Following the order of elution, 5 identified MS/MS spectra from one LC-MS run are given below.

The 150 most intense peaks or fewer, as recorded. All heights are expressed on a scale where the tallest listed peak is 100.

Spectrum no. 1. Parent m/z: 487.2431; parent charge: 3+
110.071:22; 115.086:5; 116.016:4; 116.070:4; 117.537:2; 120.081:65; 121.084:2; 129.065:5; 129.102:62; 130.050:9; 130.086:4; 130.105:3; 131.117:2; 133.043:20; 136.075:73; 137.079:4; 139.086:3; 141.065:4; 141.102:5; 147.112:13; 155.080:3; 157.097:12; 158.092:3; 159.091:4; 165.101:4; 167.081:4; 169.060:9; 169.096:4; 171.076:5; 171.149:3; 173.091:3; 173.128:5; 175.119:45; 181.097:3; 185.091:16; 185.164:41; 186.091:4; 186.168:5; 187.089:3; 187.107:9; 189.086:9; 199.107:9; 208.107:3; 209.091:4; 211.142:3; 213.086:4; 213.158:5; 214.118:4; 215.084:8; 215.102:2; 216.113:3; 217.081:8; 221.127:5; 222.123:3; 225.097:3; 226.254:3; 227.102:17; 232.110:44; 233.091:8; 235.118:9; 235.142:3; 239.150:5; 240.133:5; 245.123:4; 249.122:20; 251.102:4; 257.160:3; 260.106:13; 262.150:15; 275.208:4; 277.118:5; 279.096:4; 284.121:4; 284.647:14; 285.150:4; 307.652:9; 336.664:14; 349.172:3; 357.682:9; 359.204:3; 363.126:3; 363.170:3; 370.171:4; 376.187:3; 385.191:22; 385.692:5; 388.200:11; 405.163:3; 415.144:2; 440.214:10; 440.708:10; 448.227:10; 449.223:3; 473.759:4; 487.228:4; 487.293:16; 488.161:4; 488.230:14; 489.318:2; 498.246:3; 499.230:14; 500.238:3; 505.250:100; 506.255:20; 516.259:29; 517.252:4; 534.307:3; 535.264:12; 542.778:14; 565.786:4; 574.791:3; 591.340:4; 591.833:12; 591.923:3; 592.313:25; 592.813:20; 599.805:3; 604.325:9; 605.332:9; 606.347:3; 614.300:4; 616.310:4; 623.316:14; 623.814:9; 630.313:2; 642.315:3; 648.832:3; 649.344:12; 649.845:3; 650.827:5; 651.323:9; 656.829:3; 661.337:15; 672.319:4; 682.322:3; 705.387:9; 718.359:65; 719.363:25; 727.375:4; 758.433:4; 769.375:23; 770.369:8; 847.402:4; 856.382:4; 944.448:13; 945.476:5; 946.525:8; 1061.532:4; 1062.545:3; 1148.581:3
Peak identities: 175.12 is y(1), 262.15 is y(2), 448.23 is y(3), 505.25 is y(4), 604.33 is y(5), 661.34 is y(6), 718.36 is y(7), 847.40 is y(8), 944.45 is y(9), 260.11 is b(2), 388.20 is b(3), 516.26 is b(4), 856.38 is b(8), 158.09 is y(1)-NH3, 245.12 is y(2)-NH3, 186.09 is b(3)-NH3++, 498.25 is b(4)-H2O, 499.23 is b(4)-NH3, 363.17 is b(6)-NH3++, 133.04 is a(1), 232.11 is a(2), 214.12 is internal GGV, 284.12 is internal PEG, 440.21 is internal PEGGV, 159.09 is Imm-W, 500.24 is b(4)-NH3 13C, 506.26 is y(4) 13C, 719.36 is y(7) 13C
Sequence: C(+57.02)VKQPEGGVGWSR, 99%
Chemical formula: C62H98N20O19S
Taxon: Homo sapiens

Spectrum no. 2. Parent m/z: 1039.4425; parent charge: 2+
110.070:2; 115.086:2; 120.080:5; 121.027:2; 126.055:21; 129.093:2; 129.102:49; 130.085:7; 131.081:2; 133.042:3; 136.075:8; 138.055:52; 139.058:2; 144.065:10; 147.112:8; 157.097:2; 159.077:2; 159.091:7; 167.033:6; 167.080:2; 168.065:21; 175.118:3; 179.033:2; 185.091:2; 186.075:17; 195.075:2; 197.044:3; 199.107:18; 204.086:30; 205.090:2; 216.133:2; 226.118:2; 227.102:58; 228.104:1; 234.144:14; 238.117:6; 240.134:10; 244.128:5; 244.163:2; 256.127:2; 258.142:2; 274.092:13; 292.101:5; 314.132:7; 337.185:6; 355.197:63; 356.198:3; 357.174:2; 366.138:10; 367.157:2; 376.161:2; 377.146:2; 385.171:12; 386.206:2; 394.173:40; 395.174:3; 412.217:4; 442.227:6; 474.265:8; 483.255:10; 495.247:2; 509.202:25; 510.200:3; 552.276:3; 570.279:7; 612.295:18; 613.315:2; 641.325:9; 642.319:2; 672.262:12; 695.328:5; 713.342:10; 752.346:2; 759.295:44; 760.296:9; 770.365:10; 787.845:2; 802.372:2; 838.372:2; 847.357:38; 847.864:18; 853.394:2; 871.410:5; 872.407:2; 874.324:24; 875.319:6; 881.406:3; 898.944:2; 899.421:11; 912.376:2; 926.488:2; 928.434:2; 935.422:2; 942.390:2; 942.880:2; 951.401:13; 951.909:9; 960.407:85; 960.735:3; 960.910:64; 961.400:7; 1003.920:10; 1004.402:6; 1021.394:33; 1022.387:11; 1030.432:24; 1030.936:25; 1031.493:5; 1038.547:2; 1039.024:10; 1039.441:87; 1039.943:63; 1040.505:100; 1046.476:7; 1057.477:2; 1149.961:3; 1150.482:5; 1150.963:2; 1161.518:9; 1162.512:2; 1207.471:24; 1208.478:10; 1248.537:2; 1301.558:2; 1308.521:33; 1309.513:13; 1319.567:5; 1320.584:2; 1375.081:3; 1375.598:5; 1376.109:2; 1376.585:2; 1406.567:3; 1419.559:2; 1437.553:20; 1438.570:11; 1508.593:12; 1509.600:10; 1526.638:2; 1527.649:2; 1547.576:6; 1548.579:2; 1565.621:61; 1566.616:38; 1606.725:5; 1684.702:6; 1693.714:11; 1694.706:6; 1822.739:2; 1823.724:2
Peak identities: 147.11 is y(1), 234.14 is y(2), 394.17 is y(3), 509.20 is y(4), 672.26 is y(5), 759.30 is y(6), 874.32 is y(7), 1021.39 is y(8), 1207.47 is y(9), 1308.52 is y(10), 1437.55 is y(11), 1508.59 is y(12), 1565.62 is y(13), 1693.71 is y(14), 847.36 is y(14)++, 1822.74 is y(15), 960.41 is y(16)++, 1003.92 is y(17)++, 159.08 is b(2), 256.13 is b(3), 385.17 is b(4), 570.28 is b(6), 641.33 is b(7), 770.37 is b(8), 871.41 is b(9), 1057.48 is b(10), 1319.57 is b(12), 1684.70 is b(15), 129.10 is y(1)-H2O, 130.09 is y(1)-NH3, 216.13 is y(2)-H2O, 376.16 is y(3)-H2O, 377.15 is y(3)-NH3, 1419.56 is y(11)-H2O, 1547.58 is y(13)-H2O, 951.40 is y(16)-H2O++, 238.12 is b(3)-H2O, 367.16 is b(4)-H2O, 495.25 is b(5)-H2O, 552.28 is b(6)-H2O, 752.35 is b(8)-H2O, 853.39 is b(9)-H2O, 1301.56 is b(12)-H2O, 131.08 is a(2), 357.17 is a(4), 1030.43 is parent-H2O++, 1039.44 is parent++, 157.10 is internal SP-CO, 167.08 is internal SP-H2O, 185.09 is internal SP, 199.11 is internal PE-CO, 227.10 is internal PE, 240.13 is internal EK-H2O, 258.14 is internal EK, 314.13 is internal SPE, 337.19 is internal PEK-H2O, 355.20 is internal PEK, 412.22 is internal PEKG, 442.23 is internal SPEK, 483.26 is internal PEKGA, 612.30 is internal PEKGAE, 120.08 is Imm-F, 133.04 is Imm-C(cam), 136.08 is Imm-Y, 159.09 is Imm-W, 228.10 is internal PE 13C, 356.20 is internal PEK 13C, 395.17 is y(3) 13C, 510.20 is y(4) 13C, 760.30 is y(6) 13C, 847.86 is y(14)++ 13C, 872.41 is b(9) 13C, 951.91 is y(16)-H2O++ 13C, 960.91 is y(16)++ 13C, 1030.94 is parent-H2O++ 13C, 1039.94 is parent++ 13C, 1208.48 is y(9) 13C, 1509.60 is y(12) 13C, 1548.58 is y(13)-H2O 13C, 1566.62 is y(13) 13C, 1694.71 is y(14) 13C
Sequence: ASPEKGAETWFDSYDC(+57.02)SK, 99%
Chemical formula: C90H128N22O33S
Taxon: Homo sapiens

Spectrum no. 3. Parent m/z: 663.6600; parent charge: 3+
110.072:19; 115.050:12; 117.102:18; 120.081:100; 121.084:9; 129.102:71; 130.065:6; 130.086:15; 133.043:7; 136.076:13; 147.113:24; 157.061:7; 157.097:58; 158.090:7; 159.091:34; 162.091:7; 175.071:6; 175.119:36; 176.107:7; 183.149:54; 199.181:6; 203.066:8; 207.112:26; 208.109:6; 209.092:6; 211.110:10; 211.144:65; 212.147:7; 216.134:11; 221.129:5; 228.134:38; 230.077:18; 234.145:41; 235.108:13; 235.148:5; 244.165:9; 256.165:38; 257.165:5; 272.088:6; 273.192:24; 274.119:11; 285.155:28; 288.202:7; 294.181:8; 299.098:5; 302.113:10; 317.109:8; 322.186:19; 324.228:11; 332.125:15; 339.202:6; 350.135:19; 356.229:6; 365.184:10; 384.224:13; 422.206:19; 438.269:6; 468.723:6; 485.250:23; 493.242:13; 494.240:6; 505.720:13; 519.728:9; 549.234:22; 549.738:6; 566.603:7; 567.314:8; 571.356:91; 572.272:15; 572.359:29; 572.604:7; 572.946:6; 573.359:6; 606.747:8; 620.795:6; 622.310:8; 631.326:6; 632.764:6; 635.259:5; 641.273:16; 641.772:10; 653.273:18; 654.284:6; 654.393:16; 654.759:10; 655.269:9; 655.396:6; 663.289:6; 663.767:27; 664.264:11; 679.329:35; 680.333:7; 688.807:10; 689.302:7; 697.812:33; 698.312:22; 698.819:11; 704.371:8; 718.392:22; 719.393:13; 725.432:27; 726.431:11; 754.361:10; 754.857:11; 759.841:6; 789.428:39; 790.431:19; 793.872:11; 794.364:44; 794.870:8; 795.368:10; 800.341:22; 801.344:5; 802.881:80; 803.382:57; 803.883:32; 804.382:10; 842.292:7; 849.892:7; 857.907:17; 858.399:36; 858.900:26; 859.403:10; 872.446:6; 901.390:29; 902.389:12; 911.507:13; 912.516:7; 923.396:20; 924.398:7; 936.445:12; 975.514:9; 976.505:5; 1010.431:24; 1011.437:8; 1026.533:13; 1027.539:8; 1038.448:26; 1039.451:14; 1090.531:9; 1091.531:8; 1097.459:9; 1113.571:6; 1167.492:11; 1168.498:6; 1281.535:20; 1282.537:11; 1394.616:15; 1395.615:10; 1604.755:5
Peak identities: 147.11 is y(1), 234.15 is y(2), 365.18 is y(3), 422.21 is y(4), 493.24 is y(5), 653.27 is y(6), 800.34 is y(7), 901.39 is y(8), 1038.45 is y(9), 519.73 is y(9)++, 1167.49 is y(10), 1281.54 is y(11), 641.27 is y(11)++, 1394.62 is y(12), 697.81 is y(12)++, 754.36 is y(13)++, 1604.76 is y(14), 802.88 is y(14)++, 157.10 is b(2), 256.17 is b(3), 384.22 is b(4), 130.09 is y(1)-NH3, 216.13 is y(2)-H2O, 635.26 is y(6)-H2O, 688.81 is y(12)-H2O++, 793.87 is y(14)-H2O++, 794.36 is y(14)-NH3++, 857.91 is y(15)-H2O++, 858.40 is y(15)-NH3++, 936.45 is y(17)-NH3++, 129.10 is a(2), 356.23 is a(4), 183.15 is internal PI-CO, 211.14 is internal PI, 228.13 is internal VQ, 285.16 is internal GVQ, 324.23 is internal PIL, 339.20 is internal QPI, 438.27 is internal VQPI, 567.31 is internal PILNE, 704.37 is internal PILNEH, 110.07 is Imm-H, 120.08 is Imm-F, 133.04 is Imm-C(cam), 121.08 is Imm-F 13C, 212.15 is internal PI 13C, 235.15 is y(2) 13C, 641.77 is y(11)++ 13C, 698.31 is y(12)++ 13C, 698.82 is y(12)++ 13C2, 754.86 is y(13)++ 13C, 794.87 is y(14)-NH3++ 13C, 795.37 is y(14)-NH3++ 13C2, 801.34 is y(7) 13C, 803.38 is y(14)++ 13C, 803.88 is y(14)++ 13C2, 804.38 is y(14)++ 13C3, 858.90 is y(15)-NH3++ 13C, 859.40 is y(15)-NH3++ 13C2, 902.39 is y(8) 13C, 1039.45 is y(9) 13C, 1168.50 is y(10) 13C, 1282.54 is y(11) 13C, 1395.62 is y(12) 13C
Sequence: VGVQPILNEHTFC(+57.02)AGMSK picked at isotope +1, 85% or none of these, 15%
Chemical formula: C86H138N24O26S2
Taxon: Homo sapiens

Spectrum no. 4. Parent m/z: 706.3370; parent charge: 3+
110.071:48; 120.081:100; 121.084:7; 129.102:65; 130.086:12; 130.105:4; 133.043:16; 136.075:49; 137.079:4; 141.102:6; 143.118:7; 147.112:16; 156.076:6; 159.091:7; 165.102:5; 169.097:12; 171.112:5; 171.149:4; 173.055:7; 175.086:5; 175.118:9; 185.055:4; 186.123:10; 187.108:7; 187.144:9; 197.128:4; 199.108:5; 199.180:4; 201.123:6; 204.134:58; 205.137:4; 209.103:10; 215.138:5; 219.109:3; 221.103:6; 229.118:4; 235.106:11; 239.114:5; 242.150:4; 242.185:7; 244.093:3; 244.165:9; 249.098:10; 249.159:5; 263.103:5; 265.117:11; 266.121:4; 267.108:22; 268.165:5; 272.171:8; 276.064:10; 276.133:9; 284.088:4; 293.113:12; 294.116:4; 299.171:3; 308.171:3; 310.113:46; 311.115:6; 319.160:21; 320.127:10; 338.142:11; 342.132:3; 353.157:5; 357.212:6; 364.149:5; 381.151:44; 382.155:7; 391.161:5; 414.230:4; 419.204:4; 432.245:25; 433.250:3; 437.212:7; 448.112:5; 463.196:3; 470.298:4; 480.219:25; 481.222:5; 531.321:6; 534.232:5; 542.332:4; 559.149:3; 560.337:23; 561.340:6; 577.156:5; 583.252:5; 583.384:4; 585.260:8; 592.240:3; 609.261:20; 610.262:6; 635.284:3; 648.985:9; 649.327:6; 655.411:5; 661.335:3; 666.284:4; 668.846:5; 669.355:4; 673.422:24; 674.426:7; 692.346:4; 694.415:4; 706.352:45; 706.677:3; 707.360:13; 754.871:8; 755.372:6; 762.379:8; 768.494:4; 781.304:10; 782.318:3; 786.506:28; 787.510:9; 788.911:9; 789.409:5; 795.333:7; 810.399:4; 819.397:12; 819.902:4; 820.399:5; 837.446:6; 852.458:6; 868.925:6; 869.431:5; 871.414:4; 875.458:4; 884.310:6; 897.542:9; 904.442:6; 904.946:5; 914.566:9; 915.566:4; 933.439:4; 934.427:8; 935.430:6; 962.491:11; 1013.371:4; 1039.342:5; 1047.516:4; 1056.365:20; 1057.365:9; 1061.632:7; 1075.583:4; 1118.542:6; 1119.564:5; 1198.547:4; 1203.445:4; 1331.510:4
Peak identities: 147.11 is y(1), 204.13 is y(2), 319.16 is y(3), 432.25 is y(4), 560.34 is y(5), 673.42 is y(6), 786.51 is y(7), 914.57 is y(8), 1061.63 is y(9), 531.32 is y(9)++, 668.85 is y(11)++, 754.87 is y(13)++, 819.40 is y(14)++, 868.93 is y(15)++, 904.44 is y(16)++, 648.99 is y(17)+++, 173.06 is b(1), 310.11 is b(2), 381.15 is b(3), 480.22 is b(4), 609.26 is b(5), 666.28 is b(6), 781.30 is b(7), 391.16 is b(7)++, 1056.37 is b(9), 1203.45 is b(10), 129.10 is y(1)-H2O, 130.09 is y(1)-NH3, 186.12 is y(2)-H2O, 187.11 is y(2)-NH3, 414.23 is y(4)-H2O, 542.33 is y(5)-H2O, 655.41 is y(6)-H2O, 768.49 is y(7)-H2O, 897.54 is y(8)-NH3, 353.16 is a(3), 143.12 is internal AV-CO, 171.11 is internal AV, 201.12 is internal VE-CO, 209.10 is internal HA, 229.12 is internal VE, 235.11 is internal DF-CO, 242.15 is internal QL, 242.19 is internal LK, 263.10 is internal DF, 276.06 is internal DC(+57.02), 276.13 is internal FQ, 308.17 is internal HAV, 357.21 is internal KLD, 437.21 is internal HAVE, 448.11 is internal GDC(+57.02)D, 470.30 is internal LKLD, 110.07 is Imm-H, 120.08 is Imm-F, 133.04 is Imm-C(cam), 121.08 is Imm-F 13C, 130.11 is y(1)-H2O 13C, 205.14 is y(2) 13C, 311.12 is b(2) 13C, 382.16 is b(3) 13C, 433.25 is y(4) 13C, 481.22 is b(4) 13C, 561.34 is y(5) 13C, 610.26 is b(5) 13C, 674.43 is y(6) 13C, 755.37 is y(13)++ 13C, 787.51 is y(7) 13C, 819.90 is y(14)++ 13C, 820.40 is y(14)++ 13C2, 869.43 is y(15)++ 13C, 904.95 is y(16)++ 13C, 915.57 is y(8) 13C, 1057.37 is b(9) 13C
Sequence: (+43.01)-EHAVEGDC(+57.02)DFQLLKLDGK, 99%
Chemical formula: C90H141N25O32S
Taxon: Homo sapiens

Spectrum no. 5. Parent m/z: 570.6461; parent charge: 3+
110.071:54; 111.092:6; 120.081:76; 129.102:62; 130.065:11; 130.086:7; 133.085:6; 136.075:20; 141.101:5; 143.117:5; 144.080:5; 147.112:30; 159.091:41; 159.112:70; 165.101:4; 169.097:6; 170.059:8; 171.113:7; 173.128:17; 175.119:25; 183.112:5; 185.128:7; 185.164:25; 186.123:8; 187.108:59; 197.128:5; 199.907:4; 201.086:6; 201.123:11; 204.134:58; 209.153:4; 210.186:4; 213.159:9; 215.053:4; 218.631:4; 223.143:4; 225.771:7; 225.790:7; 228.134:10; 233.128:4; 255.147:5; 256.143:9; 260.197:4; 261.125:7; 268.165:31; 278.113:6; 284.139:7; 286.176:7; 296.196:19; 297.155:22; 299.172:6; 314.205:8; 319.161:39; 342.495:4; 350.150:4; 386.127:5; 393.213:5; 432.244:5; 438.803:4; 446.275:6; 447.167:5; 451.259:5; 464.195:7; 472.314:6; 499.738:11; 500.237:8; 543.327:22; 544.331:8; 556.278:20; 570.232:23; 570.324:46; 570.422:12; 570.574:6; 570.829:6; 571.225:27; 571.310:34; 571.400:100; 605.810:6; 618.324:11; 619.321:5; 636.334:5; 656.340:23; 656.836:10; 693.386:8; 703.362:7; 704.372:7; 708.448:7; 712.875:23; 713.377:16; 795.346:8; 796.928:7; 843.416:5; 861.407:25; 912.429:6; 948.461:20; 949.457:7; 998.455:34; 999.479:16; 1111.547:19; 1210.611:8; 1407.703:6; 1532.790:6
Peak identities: 147.11 is y(1), 204.13 is y(2), 319.16 is y(3), 432.24 is y(4), 618.32 is y(5), 861.41 is y(7), 998.46 is y(8), 499.74 is y(8)++, 1111.55 is y(9), 556.28 is y(9)++, 1210.61 is y(10), 605.81 is y(10)++, 656.34 is y(11)++, 712.88 is y(12)++, 187.11 is b(2), 286.18 is b(3), 129.10 is y(1)-H2O, 130.09 is y(1)-NH3, 186.12 is y(2)-H2O, 796.93 is y(14)-H2O++, 169.10 is b(2)-H2O, 268.17 is b(3)-H2O, 159.11 is a(2), 173.13 is internal TV-CO, 183.11 is internal TV-H2O, 185.16 is internal VL-CO, 201.12 is internal TV, 213.16 is internal VL, 296.20 is internal VLT-H2O, 314.21 is internal VLT, 110.07 is Imm-H, 159.09 is Imm-W, 500.24 is y(8)++ 13C, 656.84 is y(11)++ 13C, 713.38 is y(12)++ 13C
Sequence: VSVLTVLHQDWLN(+0.98)GK, 99%
Chemical formula: C78H124N20O23

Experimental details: The sample originates from Homo sapiens. Experimental condition: material: urine; clinical group: healthy; extract: protein fraction (ultrafiltration retentate, digested); fraction: fraction 6; method: LC-MS/MS, Q Exactive. Fragmentation method: HCD.